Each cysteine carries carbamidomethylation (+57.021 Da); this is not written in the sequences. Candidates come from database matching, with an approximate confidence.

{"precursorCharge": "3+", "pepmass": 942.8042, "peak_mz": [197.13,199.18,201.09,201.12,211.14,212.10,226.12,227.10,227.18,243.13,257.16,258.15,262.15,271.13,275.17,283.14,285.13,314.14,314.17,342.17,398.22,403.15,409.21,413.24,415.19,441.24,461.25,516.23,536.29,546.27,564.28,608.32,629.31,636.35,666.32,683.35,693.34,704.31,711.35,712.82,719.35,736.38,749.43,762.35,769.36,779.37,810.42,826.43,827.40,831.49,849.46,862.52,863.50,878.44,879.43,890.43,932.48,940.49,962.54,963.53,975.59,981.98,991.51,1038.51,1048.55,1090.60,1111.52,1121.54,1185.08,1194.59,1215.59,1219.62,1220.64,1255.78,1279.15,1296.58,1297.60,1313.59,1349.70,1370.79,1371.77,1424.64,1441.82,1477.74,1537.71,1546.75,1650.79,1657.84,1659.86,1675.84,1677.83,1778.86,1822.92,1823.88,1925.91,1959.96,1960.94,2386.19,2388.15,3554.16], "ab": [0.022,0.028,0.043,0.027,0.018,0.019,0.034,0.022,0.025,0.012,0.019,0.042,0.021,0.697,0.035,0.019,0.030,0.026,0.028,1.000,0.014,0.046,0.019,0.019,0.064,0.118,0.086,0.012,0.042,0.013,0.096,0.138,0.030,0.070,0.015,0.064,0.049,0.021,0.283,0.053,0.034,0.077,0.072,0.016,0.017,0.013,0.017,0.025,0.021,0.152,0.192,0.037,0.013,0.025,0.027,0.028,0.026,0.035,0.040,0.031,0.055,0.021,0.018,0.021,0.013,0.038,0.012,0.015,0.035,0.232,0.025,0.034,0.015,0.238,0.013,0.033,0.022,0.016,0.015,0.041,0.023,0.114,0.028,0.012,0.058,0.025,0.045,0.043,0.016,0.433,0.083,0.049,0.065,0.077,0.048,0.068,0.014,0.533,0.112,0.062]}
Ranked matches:
1) [Acetyl]-VEAVPESIHFPTEEEQILQFWQK | 0.99
PTMs: acetylation on the N-terminus
Elemental formula: C131H192N30O40
Calculated mass: 2825.3912 Da
Mass error: -0.2 ppm
Matched intensity: 62%
Bonds covered: 14 of 22
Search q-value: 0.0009
Protein: Isoleucine--tRNA ligase, cytoplasmic (iars1, A0A8N7UZX0)
Residues: 2-24
Precursor neutral mass: 2825.391 Da
Labelled peaks: y2 at 275.17, y3 at 461.25, y4 at 608.32, y5 at 736.38, y6 at 849.46, y7 at 962.54, y8 at 1090.60, y11 at 1477.74, y13 at 1675.84, y14 at 1822.92, y15 at 1959.96, y19 at 2386.19, b2 at 271.13, b3 at 342.17, b4 at 441.24, b12 at 1349.70, y2-H2O at 257.16, y2-NH3 at 258.15, y5-NH3 at 719.35, y13-H2O at 1657.84, y19-NH3++ at 1185.08, b17-NH3 at 1960.94, a2 at 243.13, a3 at 314.17, a4 at 413.24, internal-VP at 197.13, internal-IL-CO at 199.18, internal-EA at 201.09, internal-SI at 201.12, internal-PE at 227.10, internal-IL at 227.18, internal-HF at 285.13, internal-PES at 314.14, internal-IHF at 398.22, internal-PESIH at 564.28, internal-PESIHF at 711.35

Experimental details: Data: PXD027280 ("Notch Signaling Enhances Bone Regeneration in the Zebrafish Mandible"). Organism(s): Danio rerio. Conditions of this sample: material: regenerating mandible tissue. Proteolysis was carried out with trypsin. The peptides were measured on Q Exactive HF. Fragment peaks have been charge-reduced to 1+ wherever their charge could be determined.